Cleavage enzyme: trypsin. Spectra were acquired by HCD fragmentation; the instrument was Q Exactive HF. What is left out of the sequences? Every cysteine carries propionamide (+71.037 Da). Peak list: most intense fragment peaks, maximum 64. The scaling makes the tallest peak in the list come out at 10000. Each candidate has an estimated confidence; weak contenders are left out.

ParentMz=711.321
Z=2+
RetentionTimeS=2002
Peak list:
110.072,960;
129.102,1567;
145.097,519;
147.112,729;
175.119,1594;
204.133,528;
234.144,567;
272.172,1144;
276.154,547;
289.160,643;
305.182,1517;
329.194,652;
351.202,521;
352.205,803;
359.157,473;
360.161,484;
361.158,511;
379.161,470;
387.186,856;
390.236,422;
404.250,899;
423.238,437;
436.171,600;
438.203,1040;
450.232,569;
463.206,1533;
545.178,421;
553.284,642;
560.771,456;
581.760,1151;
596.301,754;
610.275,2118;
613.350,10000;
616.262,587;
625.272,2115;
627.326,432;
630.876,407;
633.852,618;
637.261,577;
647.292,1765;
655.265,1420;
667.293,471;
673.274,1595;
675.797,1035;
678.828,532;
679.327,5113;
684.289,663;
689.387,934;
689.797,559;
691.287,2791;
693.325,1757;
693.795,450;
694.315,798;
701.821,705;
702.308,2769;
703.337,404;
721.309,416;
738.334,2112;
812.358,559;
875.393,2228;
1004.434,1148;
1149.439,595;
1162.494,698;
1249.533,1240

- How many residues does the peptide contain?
  Peptide length = 13 residues.

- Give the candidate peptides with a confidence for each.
  ATSGTEHQFCGGR - 99%

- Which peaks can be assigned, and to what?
  y(1) = 175.119, y(3) = 289.160, y(4) = 463.206, y(5) = 610.275, y(6) = 738.334, y(7) = 875.393, y(7) 2+ = 438.203, y(8) = 1004.434, y(10) = 1162.494, y(10) 2+ = 581.760, y(11) = 1249.533, y(11) 2+ = 625.272, y(12) 2+ = 675.797, b(7) = 684.289, b(8) = 812.358, y(6)-NH3 = 721.309, y(6)-NH3 2+ = 361.158, y(11)-H2O 2+ = 616.262, y(12)-NH3 2+ = 667.293, a(2) = 145.097, parent-H2O 2+ = 702.308, imm H = 110.072

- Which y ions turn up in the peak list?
  y1, y3, y4, y5, y6, y7, y8, y10, y11 and y12.

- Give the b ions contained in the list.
  b7 and b8.

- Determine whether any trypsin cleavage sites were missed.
  Missed sites: 0.

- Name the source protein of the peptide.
  Procollagen C-endopeptidase enhancer 1 (PCOLCE, Q15113), residues 150 to 162.